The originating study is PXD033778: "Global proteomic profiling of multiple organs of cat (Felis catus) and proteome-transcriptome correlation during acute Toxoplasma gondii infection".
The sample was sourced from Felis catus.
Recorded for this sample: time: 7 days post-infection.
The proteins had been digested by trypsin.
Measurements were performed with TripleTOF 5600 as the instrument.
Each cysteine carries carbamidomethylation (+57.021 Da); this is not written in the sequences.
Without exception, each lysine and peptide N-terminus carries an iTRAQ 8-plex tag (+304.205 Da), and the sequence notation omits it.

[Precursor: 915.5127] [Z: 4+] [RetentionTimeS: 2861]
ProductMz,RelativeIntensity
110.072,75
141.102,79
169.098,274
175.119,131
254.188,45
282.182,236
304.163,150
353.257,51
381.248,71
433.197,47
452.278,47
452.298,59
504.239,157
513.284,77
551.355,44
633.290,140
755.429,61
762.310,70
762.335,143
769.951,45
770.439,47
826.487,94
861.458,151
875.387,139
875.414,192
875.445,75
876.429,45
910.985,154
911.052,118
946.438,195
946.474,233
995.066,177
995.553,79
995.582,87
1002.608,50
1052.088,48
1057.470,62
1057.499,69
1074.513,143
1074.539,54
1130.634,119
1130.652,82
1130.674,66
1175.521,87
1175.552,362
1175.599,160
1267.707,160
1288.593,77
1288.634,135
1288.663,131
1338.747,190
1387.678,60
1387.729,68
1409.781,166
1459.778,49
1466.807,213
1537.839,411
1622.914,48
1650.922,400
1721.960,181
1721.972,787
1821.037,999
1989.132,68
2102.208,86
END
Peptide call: RDELLAQHAAGALAVPALVAVLTQAIEEAEER (0.99)
PTMs: only the fixed ones
Formula: C153[13C]7H268N45[15N]O51
Mass error: +6.0 ppm
Matched intensity: 66%
Protein's organism: Felis catus
Neutral mass: 3658.022 Da
Residues whose order the peaks leave open: R1-A6, P16-A17, V19-A20
Interpreted peaks:
  1821.037 b15
  1537.839 b12
  1650.922 b13
  1175.552 y10
  169.098 internal PA
  282.182 internal PAL
  1466.807 b11
  946.438 y8
  875.414 y7
  1338.747 b9
  1721.960 b14
  995.066 b17++
  1409.781 b10
  1267.707 b8
  504.239 y4
  910.985 y17-H2O++
  304.163 y2
  1074.513 y9
  762.335 y6
  633.290 y5
  1288.634 y11
  175.119 y1
  2102.208 b18
  1130.652 b7
  141.102 internal PA-CO
  513.284 b12+++
  110.072 Imm-H
  381.248 internal LAVP
  1387.729 y12
  1989.132 b17
  1057.470 y9-NH3
  1002.608 b6
  433.197 y3
  551.355 internal PALVAV